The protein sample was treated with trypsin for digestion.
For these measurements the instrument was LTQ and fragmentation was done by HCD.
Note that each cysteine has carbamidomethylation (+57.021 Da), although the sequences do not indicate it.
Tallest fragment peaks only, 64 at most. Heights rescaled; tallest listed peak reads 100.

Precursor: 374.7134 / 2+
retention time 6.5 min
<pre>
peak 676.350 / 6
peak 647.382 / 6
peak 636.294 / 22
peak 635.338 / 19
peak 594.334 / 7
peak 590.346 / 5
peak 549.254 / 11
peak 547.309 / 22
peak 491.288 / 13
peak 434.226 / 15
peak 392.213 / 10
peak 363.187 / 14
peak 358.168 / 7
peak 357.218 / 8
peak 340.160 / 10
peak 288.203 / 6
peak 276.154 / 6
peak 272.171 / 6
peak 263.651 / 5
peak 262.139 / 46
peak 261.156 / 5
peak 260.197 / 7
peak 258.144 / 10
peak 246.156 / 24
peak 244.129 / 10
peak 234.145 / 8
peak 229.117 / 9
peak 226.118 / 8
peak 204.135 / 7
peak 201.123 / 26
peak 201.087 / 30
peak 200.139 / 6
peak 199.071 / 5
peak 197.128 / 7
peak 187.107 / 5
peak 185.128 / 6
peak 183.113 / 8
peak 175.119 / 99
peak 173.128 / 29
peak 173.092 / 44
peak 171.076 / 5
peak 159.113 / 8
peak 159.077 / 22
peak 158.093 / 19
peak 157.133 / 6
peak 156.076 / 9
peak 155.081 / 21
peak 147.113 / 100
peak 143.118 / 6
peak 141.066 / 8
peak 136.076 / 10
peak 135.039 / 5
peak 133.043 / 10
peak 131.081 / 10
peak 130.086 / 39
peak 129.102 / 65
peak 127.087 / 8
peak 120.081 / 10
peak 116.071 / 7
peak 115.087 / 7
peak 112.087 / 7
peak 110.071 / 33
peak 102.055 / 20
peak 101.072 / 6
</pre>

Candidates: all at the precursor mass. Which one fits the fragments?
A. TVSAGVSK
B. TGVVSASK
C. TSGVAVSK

TGVVSASK, listed as B. Matches among the b and y ions: 4 for A, 9 for B and 3 for C.

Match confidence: 99%
Peak annotations: 129.102 is y(1)-H2O, 130.086 is y(1)-NH3, 131.081 is a(2), 141.066 is b(2)-H2O, 147.113 is y(1), 159.077 is b(2), 234.145 is y(2), 258.144 is b(3), 357.218 is b(4), 392.213 is y(4), 491.288 is y(5), 590.346 is y(6), 647.382 is y(7)